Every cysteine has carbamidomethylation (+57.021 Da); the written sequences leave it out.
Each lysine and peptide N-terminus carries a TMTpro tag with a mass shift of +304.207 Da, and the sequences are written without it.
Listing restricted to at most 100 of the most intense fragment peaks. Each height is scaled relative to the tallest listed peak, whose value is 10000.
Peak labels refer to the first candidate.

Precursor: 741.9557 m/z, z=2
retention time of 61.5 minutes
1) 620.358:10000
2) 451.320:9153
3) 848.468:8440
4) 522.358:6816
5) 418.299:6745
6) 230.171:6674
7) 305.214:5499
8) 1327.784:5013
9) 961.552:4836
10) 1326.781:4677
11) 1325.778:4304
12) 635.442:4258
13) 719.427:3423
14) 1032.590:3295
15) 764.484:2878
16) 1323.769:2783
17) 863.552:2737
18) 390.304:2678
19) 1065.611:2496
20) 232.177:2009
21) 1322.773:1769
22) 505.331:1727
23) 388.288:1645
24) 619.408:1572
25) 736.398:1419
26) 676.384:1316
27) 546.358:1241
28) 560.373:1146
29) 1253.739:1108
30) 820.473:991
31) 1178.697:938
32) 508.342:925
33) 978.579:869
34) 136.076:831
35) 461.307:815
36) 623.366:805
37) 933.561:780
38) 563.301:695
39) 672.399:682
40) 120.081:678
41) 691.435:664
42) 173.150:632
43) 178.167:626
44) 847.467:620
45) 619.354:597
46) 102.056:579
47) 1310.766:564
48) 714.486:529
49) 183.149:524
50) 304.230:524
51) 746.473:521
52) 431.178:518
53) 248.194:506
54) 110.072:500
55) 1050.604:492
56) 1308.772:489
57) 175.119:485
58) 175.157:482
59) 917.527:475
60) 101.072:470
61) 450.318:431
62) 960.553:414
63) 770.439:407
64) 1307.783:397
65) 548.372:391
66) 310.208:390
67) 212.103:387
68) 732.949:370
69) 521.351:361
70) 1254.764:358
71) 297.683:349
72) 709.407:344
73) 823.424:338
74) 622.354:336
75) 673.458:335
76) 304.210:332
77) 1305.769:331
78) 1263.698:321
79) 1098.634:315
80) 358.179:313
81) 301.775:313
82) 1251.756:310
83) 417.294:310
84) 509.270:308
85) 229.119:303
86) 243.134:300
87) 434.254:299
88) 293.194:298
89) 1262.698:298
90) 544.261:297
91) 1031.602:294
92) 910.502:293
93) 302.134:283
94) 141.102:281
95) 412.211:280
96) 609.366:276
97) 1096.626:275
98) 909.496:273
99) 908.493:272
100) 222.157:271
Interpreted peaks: 451.320 = y1 +K, 522.358 = y2 +A, 635.442 = y3 +L, 863.552 = y5 +DL, 978.579 = y6 +D, 505.331 = b2 +SL, 620.358 = b3 +D, 848.468 = b5 +DL, 961.552 = b6 +L, 1032.590 = b7 +A, 820.473 = a5, 933.561 = a6, 732.949 = prec-H2O 2+, 305.214 = intact tag
Sequence: SLDDLLAK (50%) or LSDDLLAK (30%) or another sequence or form (20%)
The order of two neighbouring residues is in doubt.
Neutral mass: 1481.897 Da

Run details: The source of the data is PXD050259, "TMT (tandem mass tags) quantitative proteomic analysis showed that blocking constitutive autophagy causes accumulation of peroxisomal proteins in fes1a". The sample was obtained from Arabidopsis thaliana. Conditions of this sample: material: seedlings; medium: MS solid medium. The peptides result from digestion with trypsin. The mass spectrometer used was Q Exactive HF, with HCD as the fragmentation method.